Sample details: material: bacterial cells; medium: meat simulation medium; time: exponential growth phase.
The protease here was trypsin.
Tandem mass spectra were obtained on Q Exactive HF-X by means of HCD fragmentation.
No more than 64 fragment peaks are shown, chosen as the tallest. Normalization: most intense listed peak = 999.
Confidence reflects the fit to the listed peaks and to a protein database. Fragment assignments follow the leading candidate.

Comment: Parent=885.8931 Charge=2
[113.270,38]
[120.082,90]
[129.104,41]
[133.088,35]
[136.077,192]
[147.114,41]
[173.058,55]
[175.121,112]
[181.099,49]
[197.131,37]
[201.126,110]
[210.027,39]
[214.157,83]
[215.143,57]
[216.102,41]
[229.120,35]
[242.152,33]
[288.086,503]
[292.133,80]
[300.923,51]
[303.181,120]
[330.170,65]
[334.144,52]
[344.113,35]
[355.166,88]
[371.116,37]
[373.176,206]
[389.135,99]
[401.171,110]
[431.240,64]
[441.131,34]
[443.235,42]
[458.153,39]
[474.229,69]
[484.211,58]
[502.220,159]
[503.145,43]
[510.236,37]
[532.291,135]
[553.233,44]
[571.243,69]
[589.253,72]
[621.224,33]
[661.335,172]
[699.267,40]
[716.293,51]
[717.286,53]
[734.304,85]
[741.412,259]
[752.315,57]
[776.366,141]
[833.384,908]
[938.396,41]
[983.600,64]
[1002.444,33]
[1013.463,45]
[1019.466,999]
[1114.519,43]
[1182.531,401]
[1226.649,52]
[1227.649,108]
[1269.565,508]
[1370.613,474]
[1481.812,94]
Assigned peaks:
mz,ion
175.121,y1
303.181,y3
431.240,y4
532.291,y5
661.335,y6
776.366,y7
833.384,y8
1019.466,y9
510.236,y9^2
1182.531,y10
1269.565,y11
1370.613,y12
173.058,b2
288.086,b3
401.171,b4
502.220,b5
589.253,b6
752.315,b7
938.396,b8
1002.444,y9-NH3
484.211,b5-H2O
571.243,b6-H2O
734.304,b7-H2O
373.176,a4
474.229,a5
197.131,IT-H2O internal
201.126,DI-CO internal
215.143,IT internal
229.120,DI internal
330.170,DIT internal
136.077,immonium Y
Best hit: GDDITSYWGDETQGAR (near certain, 99%)
Modified residues: none
Molecular formula: C74H107N21O30
Calculated monoisotopic mass: 1769.7493 Da
Neutral mass: 1769.772 Da